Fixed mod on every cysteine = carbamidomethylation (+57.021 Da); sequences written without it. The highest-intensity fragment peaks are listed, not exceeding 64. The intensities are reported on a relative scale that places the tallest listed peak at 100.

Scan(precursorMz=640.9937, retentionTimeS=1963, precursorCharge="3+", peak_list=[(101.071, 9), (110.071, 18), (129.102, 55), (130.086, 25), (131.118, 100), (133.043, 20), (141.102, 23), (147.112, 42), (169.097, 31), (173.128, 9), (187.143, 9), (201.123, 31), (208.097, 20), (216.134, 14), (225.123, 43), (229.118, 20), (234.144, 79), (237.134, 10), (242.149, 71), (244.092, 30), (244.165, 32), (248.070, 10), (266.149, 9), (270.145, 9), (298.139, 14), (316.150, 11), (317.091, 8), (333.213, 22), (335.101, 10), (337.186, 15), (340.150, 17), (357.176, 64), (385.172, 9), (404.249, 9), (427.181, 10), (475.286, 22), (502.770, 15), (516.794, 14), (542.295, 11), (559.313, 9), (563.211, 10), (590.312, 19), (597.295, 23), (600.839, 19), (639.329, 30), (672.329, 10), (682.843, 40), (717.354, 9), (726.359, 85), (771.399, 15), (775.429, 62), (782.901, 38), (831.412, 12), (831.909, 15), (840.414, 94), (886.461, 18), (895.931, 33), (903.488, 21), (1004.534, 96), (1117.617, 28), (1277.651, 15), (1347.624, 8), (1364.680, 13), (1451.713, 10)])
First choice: LQDLSSCITQGKDAAVSK
Conf.: 99%
Modifications: only the fixed ones
Elemental formula: C79H137N23O30S
Theoretical neutral mass: 1919.9622 Da
Cleavages seen: 15 of 17
Observed mass: 1919.959 Da
Stretches of unproven order: L1-Q2, G11-K12
Explained peaks: 1004.534 y(10); 840.414 y(16)++; 726.359 y(14)++; 234.144 y(2); 242.149 b(2); 357.176 b(3); 775.429 y(8); 129.102 y(1)-H2O; 225.123 b(2)-NH3; 147.112 y(1); 682.843 y(13)++; 782.901 y(15)++; 895.931 y(17)-NH3++; 201.123 int(LS); 639.329 y(12)++; 244.092 int(QD); 1117.617 y(11); 130.086 y(1)-NH3; 333.213 y(3); 475.286 y(5); 903.488 y(9); 133.043 immonium C(cam); 229.118 int(DL); 590.312 y(6); 886.461 y(9)-NH3; 340.150 b(3)-NH3; 831.909 y(16)-NH3++; 1277.651 y(12); 502.770 y(10)++; 216.134 y(2)-H2O; 298.139 int(DLS-H2O); 1364.680 y(13); 831.412 y(16)-H2O++; 316.150 int(DLS); 335.101 int(SSC); 248.070 int(SC); 1451.713 y(14); 717.354 y(14)-H2O++; 559.313 y(11)++; 404.249 y(4); 173.128 int(LS-CO); 101.071 immonium Q; 317.091 int(SSC-H2O)

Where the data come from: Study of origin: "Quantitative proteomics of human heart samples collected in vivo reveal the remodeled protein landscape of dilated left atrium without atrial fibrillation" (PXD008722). Material from Homo sapiens was analysed. The sample: material: right atrium biopsy; clinical group: mitral valve regurgitation; fraction: 3. Protease used: trypsin. Tandem mass spectra were obtained on Q Exactive by means of HCD fragmentation.